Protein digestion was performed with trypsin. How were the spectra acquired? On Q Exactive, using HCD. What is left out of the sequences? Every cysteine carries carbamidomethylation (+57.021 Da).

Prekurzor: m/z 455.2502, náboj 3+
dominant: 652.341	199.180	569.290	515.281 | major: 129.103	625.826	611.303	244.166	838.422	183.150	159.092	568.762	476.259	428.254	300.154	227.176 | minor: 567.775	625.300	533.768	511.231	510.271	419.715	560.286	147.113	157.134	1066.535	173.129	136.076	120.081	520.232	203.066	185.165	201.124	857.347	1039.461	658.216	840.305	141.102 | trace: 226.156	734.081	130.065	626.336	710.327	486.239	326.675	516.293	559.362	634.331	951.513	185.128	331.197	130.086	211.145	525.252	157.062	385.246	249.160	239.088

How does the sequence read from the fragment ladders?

Precursor (3+) at m/z 455.2502: neutral mass 1362.729 Da.

Stepping through the y ions from the C-terminus, beginning from water plus a proton (19.018):
y1 147.113: +128.095 = K
y2 244.166: +97.053 = P
y3 331.197: +87.031 = S
y4 428.254: +97.057 = P
y5 515.281: +87.027 = S
y6 652.341: +137.060 = H
y7 838.422: +186.081 = W
y8 951.513: +113.091 = L/I
y9 1066.535: +115.022 = D
From the end of the y ladder to the whole peptide (MH+): 297.20 = a stretch of undetermined residues

Reading, N- to C-terminus: [297.20 Da]DLWHSPSPK (unresolved stretches are given as masses). Mass does not tell L from I, so L stands for either.

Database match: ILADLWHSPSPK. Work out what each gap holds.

The gap of 297.20 is ILA, calculated 297.205.
Its calculated mass is 1362.730 Da, and the precursor gives 1362.729.

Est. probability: 99%
Peak annotations: 129.103 y1-H2O | 130.086 y1-NH3 | 147.113 y1 | 157.134 internal LA-CO | 159.092 W immonium | 185.128 internal LA | 199.180 a2 | 226.156 y2-H2O | 227.176 b2 | 244.166 y2 | 300.154 internal LAD | 326.675 y6 2+ | 331.197 y3 | 419.715 y7 2+ | 428.254 y4 | 476.259 y8 2+ | 486.239 internal ADLW | 515.281 y5 | 525.252 y9-NH3 2+ | 533.768 y9 2+ | 560.286 y10-H2O 2+ | 569.290 y10 2+ | 625.826 y11 2+ | 634.331 y6-H2O | 652.341 y6 | 838.422 y7 | 951.513 y8 | 1066.535 y9